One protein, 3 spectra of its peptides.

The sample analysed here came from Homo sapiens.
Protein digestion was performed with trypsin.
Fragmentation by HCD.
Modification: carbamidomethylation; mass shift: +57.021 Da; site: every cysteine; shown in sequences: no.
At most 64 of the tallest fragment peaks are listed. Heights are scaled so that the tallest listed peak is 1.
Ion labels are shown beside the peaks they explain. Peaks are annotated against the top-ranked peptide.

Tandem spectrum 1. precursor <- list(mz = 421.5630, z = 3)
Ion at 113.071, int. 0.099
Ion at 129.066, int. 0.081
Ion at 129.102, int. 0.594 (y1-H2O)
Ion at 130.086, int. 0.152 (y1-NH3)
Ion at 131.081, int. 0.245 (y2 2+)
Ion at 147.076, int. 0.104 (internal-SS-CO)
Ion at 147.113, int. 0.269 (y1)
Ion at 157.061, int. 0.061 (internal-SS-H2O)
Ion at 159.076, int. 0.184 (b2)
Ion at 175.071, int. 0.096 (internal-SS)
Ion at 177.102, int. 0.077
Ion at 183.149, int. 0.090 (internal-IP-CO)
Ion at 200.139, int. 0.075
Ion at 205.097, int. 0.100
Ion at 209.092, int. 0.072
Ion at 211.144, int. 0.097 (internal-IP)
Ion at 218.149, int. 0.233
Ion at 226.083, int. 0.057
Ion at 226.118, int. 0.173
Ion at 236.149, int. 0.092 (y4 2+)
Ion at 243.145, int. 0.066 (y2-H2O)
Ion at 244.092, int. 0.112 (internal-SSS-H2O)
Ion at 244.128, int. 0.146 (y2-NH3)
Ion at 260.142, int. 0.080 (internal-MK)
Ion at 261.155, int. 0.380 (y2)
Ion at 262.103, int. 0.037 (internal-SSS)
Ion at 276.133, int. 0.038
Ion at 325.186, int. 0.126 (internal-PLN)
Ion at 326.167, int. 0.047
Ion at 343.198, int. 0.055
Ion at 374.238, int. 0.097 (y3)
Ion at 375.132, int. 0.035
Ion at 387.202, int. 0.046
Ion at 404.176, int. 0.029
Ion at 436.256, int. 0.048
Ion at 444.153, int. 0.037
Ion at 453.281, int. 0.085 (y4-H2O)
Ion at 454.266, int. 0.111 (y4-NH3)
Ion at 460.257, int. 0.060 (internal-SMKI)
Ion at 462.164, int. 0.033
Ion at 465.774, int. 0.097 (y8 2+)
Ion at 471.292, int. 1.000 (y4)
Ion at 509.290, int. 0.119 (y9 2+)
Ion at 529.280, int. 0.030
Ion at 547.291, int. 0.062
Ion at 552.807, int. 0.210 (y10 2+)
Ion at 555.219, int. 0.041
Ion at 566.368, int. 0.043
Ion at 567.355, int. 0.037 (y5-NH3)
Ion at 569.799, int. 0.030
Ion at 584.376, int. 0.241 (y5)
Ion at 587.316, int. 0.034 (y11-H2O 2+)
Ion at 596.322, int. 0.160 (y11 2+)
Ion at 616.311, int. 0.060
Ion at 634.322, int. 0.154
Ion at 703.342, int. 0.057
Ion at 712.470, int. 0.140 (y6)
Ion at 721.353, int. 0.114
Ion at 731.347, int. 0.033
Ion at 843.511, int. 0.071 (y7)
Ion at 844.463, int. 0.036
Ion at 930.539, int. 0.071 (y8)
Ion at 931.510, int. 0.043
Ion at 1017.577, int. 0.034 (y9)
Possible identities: {"ASSSSMKIPLNK": 0.99}

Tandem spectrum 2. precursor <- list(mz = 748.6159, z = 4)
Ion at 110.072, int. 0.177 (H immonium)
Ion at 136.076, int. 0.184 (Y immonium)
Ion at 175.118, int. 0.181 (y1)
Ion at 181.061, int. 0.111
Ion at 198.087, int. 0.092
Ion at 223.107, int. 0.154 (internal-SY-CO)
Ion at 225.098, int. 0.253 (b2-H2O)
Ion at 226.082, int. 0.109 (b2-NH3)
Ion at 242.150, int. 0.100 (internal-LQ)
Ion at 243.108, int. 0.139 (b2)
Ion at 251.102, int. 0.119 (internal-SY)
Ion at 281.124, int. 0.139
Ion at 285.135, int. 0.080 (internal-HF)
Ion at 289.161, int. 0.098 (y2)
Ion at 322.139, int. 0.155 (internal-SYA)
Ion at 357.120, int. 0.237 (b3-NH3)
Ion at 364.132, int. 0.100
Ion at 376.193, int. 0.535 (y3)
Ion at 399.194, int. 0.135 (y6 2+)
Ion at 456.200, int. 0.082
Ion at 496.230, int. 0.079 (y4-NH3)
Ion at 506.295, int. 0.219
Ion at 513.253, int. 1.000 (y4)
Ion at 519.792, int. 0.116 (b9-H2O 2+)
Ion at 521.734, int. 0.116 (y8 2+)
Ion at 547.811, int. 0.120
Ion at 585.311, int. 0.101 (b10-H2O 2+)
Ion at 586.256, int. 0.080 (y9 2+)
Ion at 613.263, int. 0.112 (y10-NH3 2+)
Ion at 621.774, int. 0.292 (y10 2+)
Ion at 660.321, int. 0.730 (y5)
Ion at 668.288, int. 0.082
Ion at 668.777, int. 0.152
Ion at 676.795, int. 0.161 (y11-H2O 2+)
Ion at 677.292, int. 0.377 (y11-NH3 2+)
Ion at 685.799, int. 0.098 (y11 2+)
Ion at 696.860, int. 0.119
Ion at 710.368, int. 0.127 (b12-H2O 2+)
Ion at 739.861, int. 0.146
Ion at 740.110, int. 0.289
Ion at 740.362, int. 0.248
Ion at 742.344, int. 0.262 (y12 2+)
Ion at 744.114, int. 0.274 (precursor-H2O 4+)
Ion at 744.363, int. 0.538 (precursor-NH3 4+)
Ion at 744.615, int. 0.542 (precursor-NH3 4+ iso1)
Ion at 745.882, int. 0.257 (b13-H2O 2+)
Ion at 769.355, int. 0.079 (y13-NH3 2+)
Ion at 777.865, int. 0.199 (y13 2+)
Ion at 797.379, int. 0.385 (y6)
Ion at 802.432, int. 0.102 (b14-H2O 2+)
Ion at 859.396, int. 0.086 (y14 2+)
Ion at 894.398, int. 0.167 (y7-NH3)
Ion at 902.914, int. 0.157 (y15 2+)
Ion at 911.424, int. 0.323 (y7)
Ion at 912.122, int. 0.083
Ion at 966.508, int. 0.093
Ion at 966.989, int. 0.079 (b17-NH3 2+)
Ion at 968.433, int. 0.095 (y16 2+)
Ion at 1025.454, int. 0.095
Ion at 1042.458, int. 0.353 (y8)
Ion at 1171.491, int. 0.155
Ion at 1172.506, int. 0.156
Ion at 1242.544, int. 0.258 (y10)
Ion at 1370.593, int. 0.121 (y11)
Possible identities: {"QNMVKRVSIMSYALQAEMNHFHSNR": 0.99}

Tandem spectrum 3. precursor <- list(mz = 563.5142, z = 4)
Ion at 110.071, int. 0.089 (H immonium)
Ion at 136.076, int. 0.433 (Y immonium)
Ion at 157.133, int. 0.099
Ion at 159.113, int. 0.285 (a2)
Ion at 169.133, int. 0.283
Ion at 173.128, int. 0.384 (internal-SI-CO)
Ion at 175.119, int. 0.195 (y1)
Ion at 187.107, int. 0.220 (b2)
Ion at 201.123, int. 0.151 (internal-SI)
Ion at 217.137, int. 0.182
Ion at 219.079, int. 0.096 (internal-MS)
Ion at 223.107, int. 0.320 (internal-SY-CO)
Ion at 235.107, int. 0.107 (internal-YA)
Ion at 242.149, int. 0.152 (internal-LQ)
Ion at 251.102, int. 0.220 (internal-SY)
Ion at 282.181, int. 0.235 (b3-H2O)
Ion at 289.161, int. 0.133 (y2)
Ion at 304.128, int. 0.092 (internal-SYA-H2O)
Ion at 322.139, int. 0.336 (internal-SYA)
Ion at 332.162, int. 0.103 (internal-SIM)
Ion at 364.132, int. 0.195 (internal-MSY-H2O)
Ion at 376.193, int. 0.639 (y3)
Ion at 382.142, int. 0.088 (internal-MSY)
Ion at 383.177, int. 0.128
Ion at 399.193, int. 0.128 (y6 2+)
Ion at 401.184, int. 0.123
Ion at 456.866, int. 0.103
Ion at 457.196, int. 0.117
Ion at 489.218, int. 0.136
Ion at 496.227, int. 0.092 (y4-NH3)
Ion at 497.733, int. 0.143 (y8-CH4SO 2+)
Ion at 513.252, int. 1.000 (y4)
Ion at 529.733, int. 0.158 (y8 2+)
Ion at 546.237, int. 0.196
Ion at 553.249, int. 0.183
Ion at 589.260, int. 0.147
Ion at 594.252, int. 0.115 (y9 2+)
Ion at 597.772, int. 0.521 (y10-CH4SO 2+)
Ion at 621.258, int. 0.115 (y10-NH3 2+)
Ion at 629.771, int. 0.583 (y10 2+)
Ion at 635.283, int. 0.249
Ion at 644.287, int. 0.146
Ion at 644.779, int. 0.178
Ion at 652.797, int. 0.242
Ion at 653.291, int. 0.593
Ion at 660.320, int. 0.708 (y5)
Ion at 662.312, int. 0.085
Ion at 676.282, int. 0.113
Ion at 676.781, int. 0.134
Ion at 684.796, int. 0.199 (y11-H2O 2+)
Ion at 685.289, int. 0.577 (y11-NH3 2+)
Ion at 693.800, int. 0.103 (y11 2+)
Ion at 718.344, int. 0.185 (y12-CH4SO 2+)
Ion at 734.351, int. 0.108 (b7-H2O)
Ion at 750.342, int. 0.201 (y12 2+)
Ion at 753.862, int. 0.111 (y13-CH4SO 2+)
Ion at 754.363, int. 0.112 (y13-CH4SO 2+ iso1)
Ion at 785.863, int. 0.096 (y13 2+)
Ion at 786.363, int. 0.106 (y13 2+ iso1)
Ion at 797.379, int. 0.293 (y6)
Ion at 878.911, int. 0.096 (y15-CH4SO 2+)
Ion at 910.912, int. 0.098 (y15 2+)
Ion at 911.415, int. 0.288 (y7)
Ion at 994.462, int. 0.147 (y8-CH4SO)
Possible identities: {"VSIMSYALQAEM(+15.99)NHFHSNR": 0.99}

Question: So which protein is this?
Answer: Sorting nexin-9 (SNX9, Q9Y5X1).

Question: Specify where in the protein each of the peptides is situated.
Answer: ASSSSMKIPLNK (196-207), QNMVKRVSIMSYALQAEMNHFHSNR (535-559), VSIMSYALQAEMNHFHSNR (541-559).

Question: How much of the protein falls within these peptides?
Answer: 37 of its 595 residues (6%).